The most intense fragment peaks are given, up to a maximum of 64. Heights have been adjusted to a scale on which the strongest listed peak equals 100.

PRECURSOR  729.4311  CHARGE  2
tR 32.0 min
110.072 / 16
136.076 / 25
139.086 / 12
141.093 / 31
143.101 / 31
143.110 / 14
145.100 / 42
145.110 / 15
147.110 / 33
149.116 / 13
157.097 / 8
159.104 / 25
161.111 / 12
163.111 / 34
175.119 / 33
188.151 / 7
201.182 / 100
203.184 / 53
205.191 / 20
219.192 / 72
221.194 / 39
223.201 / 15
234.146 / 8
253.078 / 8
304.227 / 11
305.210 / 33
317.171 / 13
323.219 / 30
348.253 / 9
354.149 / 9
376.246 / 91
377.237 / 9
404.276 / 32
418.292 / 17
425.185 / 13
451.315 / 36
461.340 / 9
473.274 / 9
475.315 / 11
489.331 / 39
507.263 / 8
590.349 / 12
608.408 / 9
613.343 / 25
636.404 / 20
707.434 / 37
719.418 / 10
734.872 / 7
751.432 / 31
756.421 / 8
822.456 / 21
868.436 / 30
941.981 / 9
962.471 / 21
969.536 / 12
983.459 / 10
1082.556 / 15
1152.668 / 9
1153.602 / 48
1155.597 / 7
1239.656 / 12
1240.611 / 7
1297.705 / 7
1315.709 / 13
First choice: (+304.21)-ALFN(+0.98)GAQK(+304.21)
ID confidence: secure
Not ruled out: none close
Elemental formula: C52[13C]14H108N16[15N]2O18 | Matched intensity: 24% | Bond coverage: 5 of 7 | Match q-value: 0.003 | Neutral mass: 1456.848 Da | Order taken from the database: G5-Q7
Fragment annotation: 451.315 y1; 707.434 y4; 822.456 y5; 969.536 y6; 376.246 b1; 489.331 b2; 636.404 b3; 751.432 b4; 348.253 a1; 461.340 a2; 608.408 a3; 305.210 intact tag

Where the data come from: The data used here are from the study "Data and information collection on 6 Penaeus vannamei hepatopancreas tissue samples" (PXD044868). The analysed material came from Penaeus vannamei. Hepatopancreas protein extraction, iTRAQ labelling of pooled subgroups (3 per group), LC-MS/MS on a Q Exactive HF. Sample details: material: hepatopancreas; treatment: white spot syndrome virus infection; time: 12 h post infection. Proteolysis: trypsin. Measured on Q Exactive HF.